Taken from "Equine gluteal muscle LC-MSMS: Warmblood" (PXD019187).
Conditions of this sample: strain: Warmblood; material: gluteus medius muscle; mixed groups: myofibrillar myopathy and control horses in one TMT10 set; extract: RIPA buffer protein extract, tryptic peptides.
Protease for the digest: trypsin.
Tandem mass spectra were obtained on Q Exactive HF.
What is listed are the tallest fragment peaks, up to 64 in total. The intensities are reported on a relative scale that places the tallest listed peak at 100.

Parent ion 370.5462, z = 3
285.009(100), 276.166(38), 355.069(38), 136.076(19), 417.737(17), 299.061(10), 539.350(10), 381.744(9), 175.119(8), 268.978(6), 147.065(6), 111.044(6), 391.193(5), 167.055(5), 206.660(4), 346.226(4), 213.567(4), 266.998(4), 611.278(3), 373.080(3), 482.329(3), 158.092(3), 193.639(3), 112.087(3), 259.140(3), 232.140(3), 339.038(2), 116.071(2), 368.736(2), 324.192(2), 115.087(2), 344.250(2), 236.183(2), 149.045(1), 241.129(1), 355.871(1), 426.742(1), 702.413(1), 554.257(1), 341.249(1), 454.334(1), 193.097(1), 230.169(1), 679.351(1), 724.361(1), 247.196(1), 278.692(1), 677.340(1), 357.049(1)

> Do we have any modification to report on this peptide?
Yes, specifically a TMT 6/10/11-plex tag on the N-terminus.

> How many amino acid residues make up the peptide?
7 residues long.

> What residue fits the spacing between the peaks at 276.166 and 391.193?
The two peaks differ by 115.027; this matches aspartate (D), residue mass 115.027.

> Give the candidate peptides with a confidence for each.
[+229.1629]-RLGYDTR (99%)

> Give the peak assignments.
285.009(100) [?], 276.166(38) [y2], 355.069(38) [?], 136.076(19) [imm Y], 417.737(17) [b5^2], 299.061(10) [?], 539.350(10) [b3-NH3], 381.744(9) [?], 175.119(8) [y1], 268.978(6) [?], 147.065(6) [?], 111.044(6) [?], 391.193(5) [y3], 167.055(5) [?], 206.660(4) [?], 346.226(4) [?], 213.567(4) [?], 266.998(4) [?], 611.278(3) [y5], 373.080(3) [?], 482.329(3) [b2-NH3], 158.092(3) [y1-NH3], 193.639(3) [b1^2], 112.087(3) [imm R-NH3], 259.140(3) [y2-NH3], 232.140(3) [?], 339.038(2) [?], 116.071(2) [?], 368.736(2) [?], 324.192(2) [?], 115.087(2) [?], 344.250(2) [?], 236.183(2) [?], 149.045(1) [?], 241.129(1) [?], 355.871(1) [?], 426.742(1) [?], 702.413(1) [b4-NH3], 554.257(1) [y4], 341.249(1) [?], 454.334(1) [?], 193.097(1) [?], 230.169(1) [cleaved tag], 679.351(1) [?], 724.361(1) [y6], 247.196(1) [?], 278.692(1) [b3^2], 677.340(1) [?], 357.049(1) [?]

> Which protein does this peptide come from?
ATP-dependent 6-phosphofructokinase, muscle type (PFKM, Q867C9), residues 286 to 292.